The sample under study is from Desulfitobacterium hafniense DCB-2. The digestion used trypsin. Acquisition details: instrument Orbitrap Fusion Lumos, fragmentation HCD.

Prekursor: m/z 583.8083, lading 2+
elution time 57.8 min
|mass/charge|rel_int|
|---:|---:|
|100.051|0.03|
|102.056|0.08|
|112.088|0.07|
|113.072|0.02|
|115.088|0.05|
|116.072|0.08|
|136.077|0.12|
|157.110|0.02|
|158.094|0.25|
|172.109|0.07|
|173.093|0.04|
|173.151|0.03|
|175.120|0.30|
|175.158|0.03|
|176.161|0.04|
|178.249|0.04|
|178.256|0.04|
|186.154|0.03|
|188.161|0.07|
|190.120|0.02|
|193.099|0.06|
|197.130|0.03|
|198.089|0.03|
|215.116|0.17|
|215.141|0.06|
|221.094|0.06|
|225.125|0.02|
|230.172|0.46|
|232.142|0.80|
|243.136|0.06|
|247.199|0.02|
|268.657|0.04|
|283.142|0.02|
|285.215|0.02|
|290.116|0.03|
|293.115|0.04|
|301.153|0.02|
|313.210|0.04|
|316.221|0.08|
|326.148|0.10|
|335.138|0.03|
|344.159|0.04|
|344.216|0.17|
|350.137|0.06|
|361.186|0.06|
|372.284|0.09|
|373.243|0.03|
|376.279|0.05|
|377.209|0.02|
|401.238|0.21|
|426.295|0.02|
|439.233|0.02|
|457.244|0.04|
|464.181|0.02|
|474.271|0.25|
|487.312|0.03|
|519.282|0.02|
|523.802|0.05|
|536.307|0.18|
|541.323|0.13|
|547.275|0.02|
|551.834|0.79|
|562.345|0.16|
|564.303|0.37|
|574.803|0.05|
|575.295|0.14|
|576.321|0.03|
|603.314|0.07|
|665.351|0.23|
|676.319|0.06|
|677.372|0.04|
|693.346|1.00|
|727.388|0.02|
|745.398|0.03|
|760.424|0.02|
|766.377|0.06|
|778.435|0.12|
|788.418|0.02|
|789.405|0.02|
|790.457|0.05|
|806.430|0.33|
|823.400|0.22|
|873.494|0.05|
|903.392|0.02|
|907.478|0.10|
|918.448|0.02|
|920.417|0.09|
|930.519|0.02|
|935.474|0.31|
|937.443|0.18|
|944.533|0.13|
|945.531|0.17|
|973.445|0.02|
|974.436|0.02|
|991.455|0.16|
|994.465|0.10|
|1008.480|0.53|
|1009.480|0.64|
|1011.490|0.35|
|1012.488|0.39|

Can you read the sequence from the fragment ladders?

Precursor neutral mass is 1165.602 Da (m/z 583.8083, charge state 2+).

With water plus a proton (19.018) as the starting point, the y ladder from the C-terminus reads:
y1 175.120: +156.102 = R
y2 232.142: +57.022 = G
y3 361.186: +129.044 = E
y4 474.271: +113.085 = L/I
y5 603.314: +129.043 = E
y6 766.377: +163.063 = Y
y7 823.400: +57.023 = G
What remains between the final y ion and the whole peptide (MH+)? 343.21 = N with the terminal +229.16

From the N-terminus, the b series, with one proton (1.007) as its origin:
b1 344.216: +343.209 = N with the terminal +229.16
b2 401.238: +57.022 = G
b3 564.303: +163.065 = Y
b4 693.346: +129.043 = E
b5 806.430: +113.084 = L/I
b6 935.474: +129.044 = E
What is left from the last b ion to MH+ less water: 213.12 = possibly G + R, or N + V (order not shown)

The sequence assigned to this spectrum is [+229.1629]-NGYELEGR, and its computed mass is 1165.593 Da. The ladders do not distinguish L from I.

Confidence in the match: secure, 99%
Interpreted peaks:
| m/z | ion |
|---|---|
| 693.346 | b4 |
| 232.142 | y2 |
| 230.172 | intact tag |
| 564.303 | b3 |
| 806.430 | b5 |
| 935.474 | b6 |
| 175.120 | y1 |
| 474.271 | y4 |
| 158.094 | y1-NH3 |
| 665.351 | a4 |
| 823.400 | y7 |
| 401.238 | b2 |
| 536.307 | a3 |
| 215.116 | y2-NH3 |
| 344.216 | b1 |
| 575.295 | precursor-NH3++ |
| 136.077 | Y immonium |
| 778.435 | a5 |
| 907.478 | a6 |
| 102.056 | E immonium |
| 316.221 | a1 |
| 603.314 | y5 |
| 112.088 | R-NH3 immonium |
| 350.137 | internal GYE |
| 215.141 | internal EL-CO |
| 766.377 | y6 |
| 243.136 | internal EL |
| 676.319 | b4-NH3 |
| 193.099 | internal GY-CO |
| 221.094 | internal GY |
| 361.186 | y3 |
| 574.803 | precursor-H2O++ |
| 344.159 | y3-NH3 |
| 457.244 | y4-NH3 |
| 293.115 | internal YE |
| 373.243 | a2 |
| 157.110 | y1-H2O |
| 225.125 | internal EL-H2O |
| 789.405 | b5-NH3 |
| 547.275 | b3-NH3 |
| 918.448 | b6-NH3 |
| 788.418 | b5-H2O |